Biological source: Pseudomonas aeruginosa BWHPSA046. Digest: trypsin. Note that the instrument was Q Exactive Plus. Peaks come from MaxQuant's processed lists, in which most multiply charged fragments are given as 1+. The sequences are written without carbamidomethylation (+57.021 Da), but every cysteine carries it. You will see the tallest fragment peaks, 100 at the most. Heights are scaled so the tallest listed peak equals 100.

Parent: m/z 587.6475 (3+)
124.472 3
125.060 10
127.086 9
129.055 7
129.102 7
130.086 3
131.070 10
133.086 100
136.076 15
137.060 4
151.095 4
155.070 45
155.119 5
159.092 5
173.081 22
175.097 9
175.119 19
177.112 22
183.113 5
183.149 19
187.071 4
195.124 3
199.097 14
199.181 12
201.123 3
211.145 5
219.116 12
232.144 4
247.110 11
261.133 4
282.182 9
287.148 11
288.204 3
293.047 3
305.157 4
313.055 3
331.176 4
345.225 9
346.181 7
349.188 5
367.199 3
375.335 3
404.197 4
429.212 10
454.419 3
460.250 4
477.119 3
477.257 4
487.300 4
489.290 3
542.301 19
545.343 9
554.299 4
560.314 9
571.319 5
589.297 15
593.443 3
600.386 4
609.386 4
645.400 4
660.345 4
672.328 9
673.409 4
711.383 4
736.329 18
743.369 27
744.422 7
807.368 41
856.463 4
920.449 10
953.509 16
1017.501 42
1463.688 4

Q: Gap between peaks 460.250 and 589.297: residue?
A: The gap equals 129.047 and corresponds to glutamate (E), which has a residue mass of 129.043.

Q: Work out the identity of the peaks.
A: y1 at 175.12 | y2 at 288.20 | y3 at 345.23 | y4 at 460.25 | y5 at 589.30 | y6 at 736.33 | y7 at 807.37 | y8 at 920.45 | y9 at 1017.50 | b2 at 247.11 | b3 at 346.18 | b5 at 560.31 | b7 at 744.42 | y6-CH4SO at 672.33 | y7-CH4SO at 743.37 | y9-CH4SO at 953.51 | b2-CH4SO at 183.11 | b3-CH4SO at 282.18 | b4-H2O at 429.21 | b5-H2O at 542.30 | a2 at 219.12

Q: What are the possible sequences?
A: M(+15.99)VVTLIAPIAM(+15.99)EDGLR
Assignment confidence: near certain, 99%
Also possible: nothing close

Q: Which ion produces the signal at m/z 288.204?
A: m/z 288.204 is labelled y2, which refers to the last 2 residues (LR), charge 1+.